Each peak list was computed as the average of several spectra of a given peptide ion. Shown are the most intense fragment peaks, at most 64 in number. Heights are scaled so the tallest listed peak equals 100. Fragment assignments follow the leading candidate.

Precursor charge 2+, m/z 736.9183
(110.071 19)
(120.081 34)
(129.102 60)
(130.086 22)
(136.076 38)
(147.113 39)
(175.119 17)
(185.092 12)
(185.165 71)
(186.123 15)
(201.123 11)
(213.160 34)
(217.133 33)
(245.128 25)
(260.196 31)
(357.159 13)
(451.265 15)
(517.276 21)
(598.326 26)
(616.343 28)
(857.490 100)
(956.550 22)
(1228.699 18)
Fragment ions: 147.11 [y1 +K] | 260.20 [y2 +L] | 857.49 [y7] | 956.55 [y8 +V] | 1228.70 [y11 +SGK] | 245.13 [b2 +FP] | 517.28 [b5 +SGK] | 616.34 [b6 +V] | 129.10 [y1-H2O] | 130.09 [y1-NH3] | 217.13 [a2] | 185.09 [int. PS] | 186.12 [int. GK] | 357.16 [int. PMQ] | 120.08 [immonium F]
ID: FPSGKVPMQQLLK
Probability correct: 90%
Elemental formula: C68H113N17O17S
Intensity explained: 67%
Bond coverage: 5 of 12
Source protein: Ribonucleoside-diphosphate reductase 1 subunit alpha (nrdA, P00452)
Position in protein: 704-716
Organism: Escherichia coli

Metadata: The sample was obtained from Escherichia coli. The data were collected using HCD fragmentation.